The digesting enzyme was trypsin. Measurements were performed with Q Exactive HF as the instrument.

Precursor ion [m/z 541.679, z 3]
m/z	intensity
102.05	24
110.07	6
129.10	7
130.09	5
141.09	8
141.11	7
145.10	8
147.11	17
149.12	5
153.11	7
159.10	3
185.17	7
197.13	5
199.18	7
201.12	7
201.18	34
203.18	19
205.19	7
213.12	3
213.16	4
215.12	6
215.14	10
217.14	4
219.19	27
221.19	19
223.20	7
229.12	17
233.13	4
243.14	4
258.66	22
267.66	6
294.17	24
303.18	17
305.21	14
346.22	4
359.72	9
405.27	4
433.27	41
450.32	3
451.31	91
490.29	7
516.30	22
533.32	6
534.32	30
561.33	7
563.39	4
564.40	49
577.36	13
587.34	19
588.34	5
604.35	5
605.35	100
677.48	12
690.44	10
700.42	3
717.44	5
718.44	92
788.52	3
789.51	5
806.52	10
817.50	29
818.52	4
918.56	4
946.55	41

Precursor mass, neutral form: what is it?
The neutral mass is 1622.015 Da, from (m/z − 1.00728) × 3.

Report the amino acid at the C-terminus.
That is lysine (K).

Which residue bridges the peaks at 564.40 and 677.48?
Delta = 113.08; match: leucine or isoleucine (L/I) (residue mass 113.08).

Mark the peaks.
451.31 (y1 +K[iTRAQ8plex]), 564.40 (y2 +L), 677.48 (y3 +L), 806.52 (y4 +E), 433.27 (b1 +[iTRAQ8plex]-Q), 534.32 (b2 +T), 605.35 (b3 +A), 718.44 (b4 +L), 817.50 (b5 +V), 946.55 (b6 +E), 788.52 (y4-H2O), 516.30 (b2-H2O), 587.34 (b3-H2O), 700.42 (b4-H2O), 405.27 (a1), 577.36 (a3), 690.44 (a4), 789.51 (a5), 918.56 (a6), 185.17 (internal-LV-CO), 201.12 (internal-VE-CO), 213.16 (internal-LV), 229.12 (internal-VE), 102.05 (imm. E), 305.21 (tag ion)

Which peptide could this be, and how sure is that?
[iTRAQ8plex]-QTALVELLK[iTRAQ8plex]
Conf.: 99%

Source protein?
Albumin (Fragments) (ALB, P85295), residues 72 to 80 (shared; other genes: 3).

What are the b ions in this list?
b1, b2, b3, b4, b5 and b6.